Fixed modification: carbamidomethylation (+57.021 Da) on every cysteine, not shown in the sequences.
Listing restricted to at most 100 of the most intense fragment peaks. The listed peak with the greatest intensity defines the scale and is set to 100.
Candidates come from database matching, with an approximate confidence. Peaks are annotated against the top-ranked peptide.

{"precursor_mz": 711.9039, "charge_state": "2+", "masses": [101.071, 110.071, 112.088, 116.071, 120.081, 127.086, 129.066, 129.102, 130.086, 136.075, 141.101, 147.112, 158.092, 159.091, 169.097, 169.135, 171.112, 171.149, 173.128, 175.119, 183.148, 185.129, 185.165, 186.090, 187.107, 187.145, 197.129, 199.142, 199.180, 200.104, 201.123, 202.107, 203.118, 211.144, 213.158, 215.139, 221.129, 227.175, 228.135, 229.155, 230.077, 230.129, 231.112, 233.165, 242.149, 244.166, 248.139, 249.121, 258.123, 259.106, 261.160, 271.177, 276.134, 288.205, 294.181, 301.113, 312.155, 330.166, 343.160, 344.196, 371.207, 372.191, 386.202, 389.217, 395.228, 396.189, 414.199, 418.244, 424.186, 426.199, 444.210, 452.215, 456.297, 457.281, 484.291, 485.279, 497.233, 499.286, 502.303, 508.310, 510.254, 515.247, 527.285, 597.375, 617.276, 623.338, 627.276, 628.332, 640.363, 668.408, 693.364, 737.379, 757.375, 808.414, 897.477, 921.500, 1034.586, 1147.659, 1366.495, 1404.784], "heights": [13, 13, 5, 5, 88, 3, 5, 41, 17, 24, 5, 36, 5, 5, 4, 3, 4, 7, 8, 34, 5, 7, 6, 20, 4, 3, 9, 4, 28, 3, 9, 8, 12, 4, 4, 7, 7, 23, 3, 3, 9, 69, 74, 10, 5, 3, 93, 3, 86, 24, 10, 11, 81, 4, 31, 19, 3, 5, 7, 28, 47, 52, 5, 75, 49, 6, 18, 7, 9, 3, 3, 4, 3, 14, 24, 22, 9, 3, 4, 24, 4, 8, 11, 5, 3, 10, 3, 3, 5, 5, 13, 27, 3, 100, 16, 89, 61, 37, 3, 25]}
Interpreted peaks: nothing assigned
Proposed peptides: unidentified

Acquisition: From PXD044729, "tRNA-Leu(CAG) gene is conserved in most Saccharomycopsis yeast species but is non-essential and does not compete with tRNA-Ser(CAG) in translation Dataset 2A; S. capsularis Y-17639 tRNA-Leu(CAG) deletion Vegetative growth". The sample is from Saccharomycopsis capsularis. Experimental condition: strain: NRRL Y-17639; genotype: tRNA-Leu(CAG) deletion; material: cells; medium: YPD agar; time: 3 days vegetative growth. The proteins were cleaved with trypsin. Mass spectrometer used: Q Exactive. Peaks come from MaxQuant's processed lists, in which most multiply charged fragments are given as 1+.